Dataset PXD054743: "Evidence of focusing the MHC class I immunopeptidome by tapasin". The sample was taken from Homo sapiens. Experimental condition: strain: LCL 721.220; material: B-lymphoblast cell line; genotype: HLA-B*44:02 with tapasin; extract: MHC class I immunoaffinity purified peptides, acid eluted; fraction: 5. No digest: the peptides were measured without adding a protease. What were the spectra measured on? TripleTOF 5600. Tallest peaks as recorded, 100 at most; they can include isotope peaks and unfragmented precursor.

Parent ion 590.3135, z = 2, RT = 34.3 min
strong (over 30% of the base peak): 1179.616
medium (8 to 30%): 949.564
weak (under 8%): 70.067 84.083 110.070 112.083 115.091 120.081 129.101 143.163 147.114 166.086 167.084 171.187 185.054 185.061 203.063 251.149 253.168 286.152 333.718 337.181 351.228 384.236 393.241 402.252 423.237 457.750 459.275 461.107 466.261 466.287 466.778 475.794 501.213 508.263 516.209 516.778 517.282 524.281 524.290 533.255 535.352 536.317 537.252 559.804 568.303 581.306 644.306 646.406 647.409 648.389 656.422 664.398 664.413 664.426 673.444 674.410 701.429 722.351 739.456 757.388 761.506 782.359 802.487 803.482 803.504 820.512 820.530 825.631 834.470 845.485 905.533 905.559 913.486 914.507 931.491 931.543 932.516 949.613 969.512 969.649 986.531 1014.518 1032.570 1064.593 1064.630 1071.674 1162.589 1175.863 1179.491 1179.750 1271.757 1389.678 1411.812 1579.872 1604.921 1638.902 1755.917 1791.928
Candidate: DDERKLRTF
Reliability: very strong, 99%
Alternative assignments: none close
Modified residues: none; Formula: C50H82N16O17; Calculated mass: 1178.6044 Da; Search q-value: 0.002; From protein: Small ribosomal subunit protein eS6 (RPS6, P62753); Residues: 19-27; Organism: Homo sapiens
What each peak is: [(1179.616, "p"), (949.564, "y7"), (1064.593, "y8"), (581.306, "p-H2O(2+)"), (913.486, "b7"), (820.512, "y6"), (536.317, "y4"), (932.516, "y7-NH3"), (664.413, "y5"), (1014.518, "b8"), (120.081, "imm(F)"), (986.531, "a8"), (931.543, "y7-H2O"), (402.252, "y6-NH3(2+)"), (524.281, "y8-NH3(2+)"), (203.063, "a2"), (516.209, "b4"), (166.086, "y1"), (757.388, "b6"), (644.306, "b5"), (423.237, "y3"), (646.406, "y5-H2O")]